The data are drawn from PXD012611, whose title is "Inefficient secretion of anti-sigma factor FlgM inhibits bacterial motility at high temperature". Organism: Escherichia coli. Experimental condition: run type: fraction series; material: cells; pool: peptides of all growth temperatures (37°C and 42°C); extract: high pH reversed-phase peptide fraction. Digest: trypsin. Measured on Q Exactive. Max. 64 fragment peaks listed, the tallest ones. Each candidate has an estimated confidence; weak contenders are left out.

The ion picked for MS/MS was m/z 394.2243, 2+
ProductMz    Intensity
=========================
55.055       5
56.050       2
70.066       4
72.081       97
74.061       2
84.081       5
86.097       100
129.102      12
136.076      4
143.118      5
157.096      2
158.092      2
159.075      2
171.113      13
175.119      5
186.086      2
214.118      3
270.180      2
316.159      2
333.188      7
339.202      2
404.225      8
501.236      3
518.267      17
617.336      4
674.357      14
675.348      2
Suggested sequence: LGVNAGTR 0.99
PTMs: none | Calculated monoisotopic mass: 786.4348 Da | Mass error: -1.0 ppm | Intensity explained: 93% | Source protein: NADH-quinone oxidoreductase subunit G (nuoG, Q8XCX2) | Organism: Escherichia coli | Residues the ladder does not order: G6-T7
Ions assigned:
imm L/I: 86.097
imm V: 72.081
y5: 518.267
y7: 674.357
b2: 171.113
GV-CO internal: 129.102
y4: 404.225
y3: 333.188
y1: 175.119
a2: 143.118
y6: 617.336
VN internal: 214.118
y5-NH3: 501.236
GV internal: 157.096
imm T: 74.061
y3-NH3: 316.159
y1-NH3: 158.092
NA internal: 186.086
GT internal: 159.075
b3: 270.180